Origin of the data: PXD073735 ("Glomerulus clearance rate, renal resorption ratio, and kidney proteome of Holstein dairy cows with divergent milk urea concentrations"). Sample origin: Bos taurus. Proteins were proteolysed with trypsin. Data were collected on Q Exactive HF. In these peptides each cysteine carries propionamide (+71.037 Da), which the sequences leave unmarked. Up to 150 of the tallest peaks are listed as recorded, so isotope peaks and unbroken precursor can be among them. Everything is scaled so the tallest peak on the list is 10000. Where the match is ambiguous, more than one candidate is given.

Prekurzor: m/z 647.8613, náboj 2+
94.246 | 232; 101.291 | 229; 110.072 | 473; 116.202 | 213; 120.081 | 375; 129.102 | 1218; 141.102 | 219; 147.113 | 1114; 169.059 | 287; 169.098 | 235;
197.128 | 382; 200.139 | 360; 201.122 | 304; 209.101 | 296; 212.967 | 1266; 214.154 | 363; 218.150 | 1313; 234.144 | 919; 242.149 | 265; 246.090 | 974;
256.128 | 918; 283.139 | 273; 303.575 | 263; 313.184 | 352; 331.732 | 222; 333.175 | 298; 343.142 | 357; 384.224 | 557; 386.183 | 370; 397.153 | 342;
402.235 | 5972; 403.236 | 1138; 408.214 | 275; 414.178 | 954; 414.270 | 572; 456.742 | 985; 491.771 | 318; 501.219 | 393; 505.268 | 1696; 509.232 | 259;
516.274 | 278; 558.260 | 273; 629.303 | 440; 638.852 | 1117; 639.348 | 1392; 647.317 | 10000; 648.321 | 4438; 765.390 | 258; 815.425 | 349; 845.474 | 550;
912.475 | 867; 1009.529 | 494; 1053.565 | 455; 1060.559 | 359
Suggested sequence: QLAHAQSILDAK [99%]
Modifications: none
Monoisotopic mass: 1293.7041 Da
Precursor error: +3.0 ppm
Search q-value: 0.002
Source protein: EBP cholestenol delta-isomerase (EBP, A0AAA9SXN0)
Stretches of unproven order: Q1-L2, A5-L9
Fragment ions:
147.113,y1+
218.150,y2+
333.175,y3+
845.474,y8+
491.771,y9++
1053.565,y10+
242.149,b2+
313.184,b3+
129.102,y1-H2O+
200.139,y2-H2O+
201.122,y2-NH3+
1060.559,b10-NH3+
214.154,a2+
638.852,precursor-H2O++
639.348,precursor-NH3++
110.072,immonium H